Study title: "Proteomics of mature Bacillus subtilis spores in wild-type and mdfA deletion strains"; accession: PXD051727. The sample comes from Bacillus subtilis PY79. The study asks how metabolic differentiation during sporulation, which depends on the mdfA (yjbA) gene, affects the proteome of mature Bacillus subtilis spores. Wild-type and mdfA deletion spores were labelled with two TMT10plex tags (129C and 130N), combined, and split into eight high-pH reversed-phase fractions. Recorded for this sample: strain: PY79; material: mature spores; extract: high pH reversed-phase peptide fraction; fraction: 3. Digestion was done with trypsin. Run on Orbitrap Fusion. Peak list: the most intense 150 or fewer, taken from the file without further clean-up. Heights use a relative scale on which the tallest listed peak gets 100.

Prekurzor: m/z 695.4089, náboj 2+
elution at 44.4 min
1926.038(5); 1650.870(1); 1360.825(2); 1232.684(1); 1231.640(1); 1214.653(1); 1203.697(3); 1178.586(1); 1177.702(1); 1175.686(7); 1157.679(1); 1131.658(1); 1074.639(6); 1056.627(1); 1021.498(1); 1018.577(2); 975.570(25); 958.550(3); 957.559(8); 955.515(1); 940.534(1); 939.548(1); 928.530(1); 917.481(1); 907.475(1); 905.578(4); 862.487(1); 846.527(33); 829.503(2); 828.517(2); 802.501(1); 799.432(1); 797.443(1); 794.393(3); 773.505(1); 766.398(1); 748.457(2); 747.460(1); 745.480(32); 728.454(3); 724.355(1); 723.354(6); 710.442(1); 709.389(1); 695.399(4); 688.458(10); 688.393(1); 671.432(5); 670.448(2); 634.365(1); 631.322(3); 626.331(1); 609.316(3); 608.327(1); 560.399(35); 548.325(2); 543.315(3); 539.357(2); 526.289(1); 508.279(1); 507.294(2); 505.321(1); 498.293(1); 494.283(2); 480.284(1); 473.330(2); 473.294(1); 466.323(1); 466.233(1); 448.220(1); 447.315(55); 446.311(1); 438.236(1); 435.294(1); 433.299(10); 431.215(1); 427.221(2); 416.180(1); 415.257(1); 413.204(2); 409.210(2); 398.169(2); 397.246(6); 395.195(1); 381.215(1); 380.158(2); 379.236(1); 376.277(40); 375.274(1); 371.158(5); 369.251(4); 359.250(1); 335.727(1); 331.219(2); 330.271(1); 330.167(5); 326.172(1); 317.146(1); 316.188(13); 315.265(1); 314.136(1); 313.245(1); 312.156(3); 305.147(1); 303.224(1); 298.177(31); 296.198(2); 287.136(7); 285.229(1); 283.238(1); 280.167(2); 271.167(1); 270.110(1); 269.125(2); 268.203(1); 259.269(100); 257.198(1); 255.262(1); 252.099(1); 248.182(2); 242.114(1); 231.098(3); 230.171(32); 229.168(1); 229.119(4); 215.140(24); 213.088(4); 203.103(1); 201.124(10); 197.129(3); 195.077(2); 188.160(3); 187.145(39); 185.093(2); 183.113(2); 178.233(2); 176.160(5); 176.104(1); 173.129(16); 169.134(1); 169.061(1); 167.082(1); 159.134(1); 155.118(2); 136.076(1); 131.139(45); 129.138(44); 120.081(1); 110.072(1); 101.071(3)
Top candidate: TLTVETGQLAK[+229.1629] (confident, 99%)
Mods: a TMT 6/10/11-plex tag on K11
Formula: C58[13C]4H109N14[15N]O20
Calculated mass: 1388.8078 Da
Mass error: -3.3 ppm
Share of listed intensity explained: 68%
Bond coverage: 9 of 10
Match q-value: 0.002
Identified fragments:
101.071	immonium Q
129.138	reporter
131.139	reporter
173.129	TV-CO internal
183.113	TV-H2O internal
187.145	a2+
197.129	b2-H2O+
201.124	TV internal
203.103	ET-CO internal
213.088	ET-H2O internal
215.140	b2+
229.119	VE internal
230.171	whole tag
231.098	ET internal
269.125	TGQ-H2O internal
287.136	TGQ internal
298.177	b3-H2O+
312.156	TVE-H2O internal
316.188	b3+
330.167	TVE internal
359.250	y1-NH3+
376.277	y1+
397.246	b4-H2O+
415.257	b4+
416.180	ETGQ internal
431.215	TVET internal
447.315	y2+
526.289	b5-H2O+
560.399	y3+
670.448	y4-H2O+
671.432	y4-NH3+
688.458	y4+
728.454	y5-NH3+
745.480	y5+
828.517	y6-H2O+
829.503	y6-NH3+
846.527	y6+
957.559	y7-H2O+
958.550	y7-NH3+
975.570	y7+
1056.627	y8-H2O+
1074.639	y8+
1157.679	y9-H2O+
1175.686	y9+